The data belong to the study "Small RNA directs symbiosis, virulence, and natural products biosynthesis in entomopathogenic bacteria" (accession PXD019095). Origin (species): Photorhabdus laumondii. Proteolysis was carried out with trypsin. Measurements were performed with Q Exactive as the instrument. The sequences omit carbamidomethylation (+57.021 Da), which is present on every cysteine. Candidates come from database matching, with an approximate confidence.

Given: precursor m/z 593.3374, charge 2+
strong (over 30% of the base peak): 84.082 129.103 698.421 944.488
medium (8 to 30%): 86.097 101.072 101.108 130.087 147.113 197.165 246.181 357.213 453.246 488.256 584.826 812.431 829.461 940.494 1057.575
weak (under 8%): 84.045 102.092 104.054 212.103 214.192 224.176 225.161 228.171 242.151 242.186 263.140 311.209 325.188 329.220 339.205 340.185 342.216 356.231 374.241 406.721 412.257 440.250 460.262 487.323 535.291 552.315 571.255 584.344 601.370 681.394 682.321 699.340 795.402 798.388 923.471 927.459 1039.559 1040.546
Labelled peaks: immonium Q-NH3 = 84.045 | immonium K-NH3 = 84.082 | immonium L/I = 86.097 | immonium Q = 101.072 | a1 = 101.108 | immonium M = 104.054 | y1-H2O = 129.103 | y1-NH3 = 130.087 | y1 = 147.113 | internal PN = 212.103 | a2 = 214.192 | b2-H2O = 224.176 | b2-NH3 = 225.161 | y2-H2O = 228.171 | internal LQ = 242.151 | b2 = 242.186 | y2 = 246.181 | internal PNL = 325.188 | a3 = 329.220 | b3-H2O = 339.205 | b3-NH3 = 340.185 | y3-H2O = 356.231 | b3 = 357.213 | y3 = 374.241 | b7^2 = 406.721 | internal PNLQ = 453.246 | a4 = 460.262 | y4 = 487.323 | b4 = 488.256 | internal PNLQV = 552.315 | p-NH3^2 = 584.826 | y5 = 601.370 | y6-NH3 = 681.394 | b6-NH3 = 682.321 | y6 = 698.421 | b7-NH3 = 795.402 | b7 = 812.431 | y7 = 829.461 | b8-NH3 = 923.471 | y8-NH3 = 927.459 | b8 = 940.494 | y8 = 944.488 | b9 = 1039.559 | y9-NH3 = 1040.546 | y9 = 1057.575
Top candidate: KLDMPNLQVK
Conf.: 0.99
Formula: C52H92N14O15S
Monoisotopic mass: 1184.6587 Da
Precursor error: +1.3 ppm
Share of listed intensity explained: 94%
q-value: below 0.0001
Protein match: Glutamate/aspartate ABC transporter substrate-binding protein (GPY51_11870, A0A6L9JJC4)
Observed mass: 1184.660 Da
Stretches of unproven order: none